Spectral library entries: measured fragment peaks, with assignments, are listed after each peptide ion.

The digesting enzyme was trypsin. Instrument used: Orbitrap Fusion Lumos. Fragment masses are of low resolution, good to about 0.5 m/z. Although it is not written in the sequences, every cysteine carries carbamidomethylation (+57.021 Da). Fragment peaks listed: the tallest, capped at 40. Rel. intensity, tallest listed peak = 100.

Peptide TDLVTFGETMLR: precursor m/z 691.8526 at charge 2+
175.40, 1
185.45, 2
201.41, 1
213.44, 1
217.30, 7 (b_2+)
302.32, 2 (a_3+)
314.34, 1
330.33, 20 (b_3+)
383.36, 2
401.42, 3
411.40, 1
413.33, 1
419.35, 1 (y_3+)
429.36, 4 (b_4+)
431.34, 1
447.30, 1
512.37, 2
518.51, 2
520.42, 5 (y_4+)
530.43, 2 (b_5+)
560.40, 2
574.89, 1
631.48, 1
649.46, 4 (y_5+)
659.43, 1 (b_6-H2O+)
682.79, 1
706.50, 28 (y_6+)
835.51, 1
853.51, 34 (y_7+)
910.54, 3
936.55, 4
954.57, 100 (y_8+)
1035.56, 2 (y_9-H2O+)
1053.57, 32 (y_9+)
1166.67, 8 (y_10+)
Confidence: almost certain

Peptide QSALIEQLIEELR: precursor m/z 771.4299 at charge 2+
175.17, 3 (y_1+)
198.03, 3 (b_2-H2O+)
216.23, 5 (b_2+)
269.19, 6 (b_3-H2O+)
287.18, 12 (b_3+)
288.25, 5 (y_2+)
354.31, 4
355.28, 9
372.29, 4 (a_4+)
382.22, 8 (b_4-H2O+)
383.21, 13 (b_4-NH3+)
400.24, 10 (b_4+)
417.31, 5 (y_3+)
468.34, 4
485.38, 3 (a_5+)
495.37, 4 (b_5-H2O+)
496.33, 6 (b_5-NH3+)
513.34, 4 (b_5+)
546.32, 14 (y_4+)
624.34, 5 (b_6-H2O+)
659.41, 20 (y_5+)
739.41, 5
753.57, 12 (b_7-NH3+)
762.72, 56 (prec-H2O++)
866.54, 4 (b_8-NH3+)
883.57, 7
894.52, 7
900.56, 33 (y_7+)
947.80, 4
978.44, 4
994.63, 3
1011.63, 11 (y_8-H2O+)
1029.63, 100 (y_8+)
1057.62, 3
1125.86, 3
1142.69, 78 (y_9+)
1236.73, 3 (b_11-H2O+)
1255.79, 31 (y_10+)
1326.81, 29 (y_11+)
1413.91, 9 (y_12+)
Confidence: almost certain

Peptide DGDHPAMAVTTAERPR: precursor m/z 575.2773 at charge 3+
397.29, 7
425.30, 9 (b_4+)
444.22, 3
473.78, 4
479.90, 15 (y_13+++)
500.68, 3
518.17, 3
524.37, 5
530.97, 5
535.33, 7
537.26, 22 (y_15+++)
539.85, 4
554.97, 2
557.32, 4 (y_4+)
563.61, 5
566.57, 6 (y_10++)
569.62, 27 (prec-H2O+++)
582.37, 2
585.36, 2
601.88, 7 (y_11++)
602.57, 3
628.45, 3 (y_5+)
641.62, 4
650.62, 100 (y_12++)
662.29, 4
680.63, 3
709.62, 5
714.32, 3
716.13, 5
719.11, 5 (y_13++)
724.44, 3 (b_7+)
729.42, 3 (y_6+)
778.37, 6
795.35, 3 (b_8+)
813.45, 3
820.48, 3
830.51, 3 (y_7+)
894.41, 2 (b_9+)
950.43, 2
978.55, 3
Confidence: almost certain

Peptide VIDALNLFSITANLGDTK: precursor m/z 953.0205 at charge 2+
185.16, 12 (a_2+)
213.15, 8 (b_2+)
300.23, 17 (a_3+)
328.25, 21 (b_3+)
371.22, 9 (a_4+)
399.25, 31 (b_4+)
413.29, 9
420.28, 14 (y_4+)
468.20, 8
512.31, 13 (b_5+)
527.36, 16
533.28, 16 (y_5+)
581.33, 14
609.30, 12 (b_6-NH3+)
626.46, 13 (b_6+)
630.36, 8 (y_6-NH3+)
647.44, 25 (y_6+)
718.47, 26 (y_7+)
729.44, 9
739.42, 18 (b_7+)
747.46, 8
773.57, 9
801.43, 8 (y_8-H2O+)
819.45, 50 (y_8+)
860.47, 10
932.48, 30 (y_9+)
955.46, 8 (b_9-H2O+)
990.62, 8
1001.56, 9 (y_10-H2O+)
1019.59, 77 (y_10+)
1148.65, 13 (y_11-H2O+)
1166.62, 100 (y_11+)
1204.68, 8
1209.67, 8
1279.75, 38 (y_12+)
1376.76, 12 (y_13-NH3+)
1393.74, 63 (y_13+)
1492.90, 8
1506.87, 17 (y_14+)
1692.86, 14 (y_16+)
Confidence: almost certain

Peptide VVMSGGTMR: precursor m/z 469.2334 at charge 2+
171.14, 22 (a_2+)
175.07, 1
199.09, 13 (b_2+)
203.22, 1
285.41, 1
361.18, 1
370.30, 3 (y_7++)
407.18, 2 (y_3+)
410.70, 1
417.40, 1
434.04, 1
446.14, 1
459.73, 1
464.26, 2 (y_4+)
504.09, 1
521.29, 13 (y_5+)
580.32, 1
590.41, 2
608.29, 41 (y_6+)
618.34, 1
660.38, 1
695.38, 4
721.34, 5 (y_7-H2O+)
722.41, 1 (y_7-H2O+ isotope)
739.33, 100 (y_7+)
806.39, 4
823.44, 2
838.44, 11 (y_8+)
Confidence: almost certain

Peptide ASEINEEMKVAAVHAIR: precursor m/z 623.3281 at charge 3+
270.22, 14 (y_2-H2O+ or b_3-H2O+)
288.26, 14 (y_2+)
496.45, 19 (y_4+)
527.81, 13 (y_14+++ or b_15+++)
548.60, 13 (y_10++)
564.73, 15
570.65, 14
587.85, 10
595.46, 15 (y_5+)
599.63, 11
600.27, 13
602.01, 16 (b_11++)
604.10, 9
613.10, 19 (y_11++)
614.99, 13
617.56, 18 (prec-H2O+++)
666.45, 25 (y_6+)
668.51, 9 (y_12-H2O++)
677.62, 28 (y_12++)
725.82, 13
734.70, 100 (y_13++)
737.45, 41 (y_7+)
758.32, 14
774.47, 10
782.60, 12
791.22, 69 (y_14++ or b_15++)
836.55, 32 (y_8+)
846.72, 20
855.69, 55 (y_15++)
856.44, 18
874.58, 12
890.24, 9
899.23, 40 (y_16++)
904.45, 9 (b_8+)
932.49, 14
935.50, 16
957.55, 9
964.65, 13 (y_9+)
1044.60, 10
1095.66, 11 (y_10+)
Confidence: almost certain